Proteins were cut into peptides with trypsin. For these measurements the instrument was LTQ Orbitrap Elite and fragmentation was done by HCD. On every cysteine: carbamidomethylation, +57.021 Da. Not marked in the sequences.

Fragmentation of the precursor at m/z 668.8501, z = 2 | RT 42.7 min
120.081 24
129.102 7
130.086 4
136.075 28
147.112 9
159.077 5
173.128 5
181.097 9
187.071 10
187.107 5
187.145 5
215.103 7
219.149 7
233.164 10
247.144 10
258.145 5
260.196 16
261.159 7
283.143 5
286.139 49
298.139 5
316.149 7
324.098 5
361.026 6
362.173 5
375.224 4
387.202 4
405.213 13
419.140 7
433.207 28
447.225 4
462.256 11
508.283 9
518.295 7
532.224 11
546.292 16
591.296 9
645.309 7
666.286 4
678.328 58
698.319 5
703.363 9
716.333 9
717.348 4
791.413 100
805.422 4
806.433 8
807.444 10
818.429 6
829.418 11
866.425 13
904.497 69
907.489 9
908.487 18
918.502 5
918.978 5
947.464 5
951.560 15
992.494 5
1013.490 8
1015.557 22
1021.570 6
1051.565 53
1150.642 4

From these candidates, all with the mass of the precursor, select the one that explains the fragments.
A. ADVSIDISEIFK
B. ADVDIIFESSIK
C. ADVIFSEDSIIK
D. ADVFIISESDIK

Result: D, ADVFIISESDIK.

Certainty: 0.99
Assigned peaks: y1 (147.112), y2 (260.196), y3 (375.224), y4 (462.256), y5 (591.296), y6 (678.328), y7 (791.413), y8 (904.497), y9 (1051.565), y10 (1150.642), b2 (187.071), b3 (286.139), b4 (433.207), b5 (546.292), y1-H2O (129.102), y1-NH3 (130.086), y7-H2O++ (387.202), a2 (159.077), a3 (258.145), a4 (405.213), a5 (518.295), internal DV-CO (187.107), internal DV (215.103), internal VF-CO (219.149), internal FI-CO (233.164), internal VF (247.144), internal FI (261.159), internal SDI-H2O (298.139), internal SDI (316.149), internal DVF (362.173), internal SESD (419.140), imm F (120.081)